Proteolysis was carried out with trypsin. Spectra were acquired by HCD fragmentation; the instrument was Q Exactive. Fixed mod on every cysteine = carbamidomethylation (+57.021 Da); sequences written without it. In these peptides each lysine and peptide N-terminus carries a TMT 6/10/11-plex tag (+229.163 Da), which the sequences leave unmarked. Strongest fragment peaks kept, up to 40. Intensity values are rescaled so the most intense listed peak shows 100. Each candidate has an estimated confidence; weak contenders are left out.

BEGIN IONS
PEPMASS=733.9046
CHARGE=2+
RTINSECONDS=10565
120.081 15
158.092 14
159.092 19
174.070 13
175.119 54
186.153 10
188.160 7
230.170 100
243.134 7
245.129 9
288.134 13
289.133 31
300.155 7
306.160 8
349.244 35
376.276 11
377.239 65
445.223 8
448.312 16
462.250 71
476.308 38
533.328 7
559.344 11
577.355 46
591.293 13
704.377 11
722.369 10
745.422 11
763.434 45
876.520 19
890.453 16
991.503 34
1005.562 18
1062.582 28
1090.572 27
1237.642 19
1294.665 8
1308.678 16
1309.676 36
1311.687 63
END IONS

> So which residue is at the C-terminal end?
Arginine, written R.

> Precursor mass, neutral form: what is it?
1465.795 Da, found by subtracting 1.00728 from the m/z and multiplying the difference by 2.

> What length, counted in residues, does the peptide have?
Peptide length = 10 residues.

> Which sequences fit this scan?
FVTWIEGVMR - confident, 99%

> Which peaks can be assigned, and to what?
120.081 -> immonium F, 158.092 -> y_1-NH3, 159.092 -> immonium W, 175.119 -> y_1, 230.170 -> cleaved tag, 243.134 -> IE internal, 288.134 -> TW internal, 289.133 -> y_2-NH3, 300.155 -> IEG internal, 306.160 -> y_2, 349.244 -> a_1, 377.239 -> b_1, 445.223 -> y_4-NH3, 448.312 -> a_2, 462.250 -> y_4, 476.308 -> b_2, 559.344 -> b_3-H2O, 577.355 -> b_3, 591.293 -> y_5, 704.377 -> y_6, 745.422 -> b_4-H2O, 763.434 -> b_4, 876.520 -> b_5, 890.453 -> y_7, 991.503 -> y_8, 1005.562 -> b_6, 1062.582 -> b_7, 1090.572 -> y_9